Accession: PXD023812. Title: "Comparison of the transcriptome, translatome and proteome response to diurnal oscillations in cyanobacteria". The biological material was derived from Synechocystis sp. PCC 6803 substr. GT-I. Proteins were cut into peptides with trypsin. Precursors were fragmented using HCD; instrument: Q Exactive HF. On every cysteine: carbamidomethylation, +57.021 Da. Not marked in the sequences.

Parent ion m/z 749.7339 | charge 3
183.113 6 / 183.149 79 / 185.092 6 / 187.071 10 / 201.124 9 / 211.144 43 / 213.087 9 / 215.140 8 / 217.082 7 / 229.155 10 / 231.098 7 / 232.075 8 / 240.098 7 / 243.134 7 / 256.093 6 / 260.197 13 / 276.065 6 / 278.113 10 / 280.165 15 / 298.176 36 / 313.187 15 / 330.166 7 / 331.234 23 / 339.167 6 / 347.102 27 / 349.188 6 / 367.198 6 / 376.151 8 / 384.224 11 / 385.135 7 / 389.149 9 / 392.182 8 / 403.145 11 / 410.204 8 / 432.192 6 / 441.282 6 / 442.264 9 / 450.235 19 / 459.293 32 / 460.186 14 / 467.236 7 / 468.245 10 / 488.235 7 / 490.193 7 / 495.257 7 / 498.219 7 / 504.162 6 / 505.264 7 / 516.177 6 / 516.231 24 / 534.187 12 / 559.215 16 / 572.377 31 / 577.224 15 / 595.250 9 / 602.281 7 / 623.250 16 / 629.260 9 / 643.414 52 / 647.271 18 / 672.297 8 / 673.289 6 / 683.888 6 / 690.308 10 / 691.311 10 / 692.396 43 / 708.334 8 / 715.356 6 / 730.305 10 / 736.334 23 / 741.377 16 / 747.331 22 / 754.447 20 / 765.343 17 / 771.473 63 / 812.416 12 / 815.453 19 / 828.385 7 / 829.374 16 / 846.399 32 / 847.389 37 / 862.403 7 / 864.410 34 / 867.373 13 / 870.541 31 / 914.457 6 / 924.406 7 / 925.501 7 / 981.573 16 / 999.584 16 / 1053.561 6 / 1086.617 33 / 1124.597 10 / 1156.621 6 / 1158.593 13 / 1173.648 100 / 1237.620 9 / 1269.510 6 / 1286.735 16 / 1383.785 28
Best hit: ETYNSLGVPISST[+27.9949]VQAIQAIK 85%
PTMs: formylation on T13
Elemental formula: C99H163N25O34
Calculated mass: 2246.1794 Da
Backbone bonds with an ion: 14 of 20
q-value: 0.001
Species: Synechocystis sp.
Order taken from the database: E1-T2, Y3-G7, I20-K21
Assignments:
internal SL-H2O	183.113
internal PI-CO	183.149
internal SL	201.124
internal PI	211.144
b2-H2O	213.087
internal ST[+27.9949]	217.082
b2	231.098
y2	260.197
internal YN	278.113
internal PIS-H2O	280.165
internal PIS	298.176
internal QAI	313.187
y3	331.234
b3-H2O	376.151
internal AIQA	384.224
y4-H2O	441.282
y4-NH3	442.264
y4	459.293
b4-H2O	490.193
y5	572.377
b5-H2O	577.224
y6	643.414
y13-NH3 2+	683.888
b6-H2O	690.308
y13 2+	692.396
b7-H2O	747.331
y7-NH3	754.447
b7	765.343
y7	771.473
b8-H2O	846.399
b8-NH3	847.389
b8	864.410
y8	870.541
y9-H2O	981.573
y9	999.584
y10	1086.617
y11-NH3	1156.621
y11	1173.648
y12	1286.735
y13	1383.785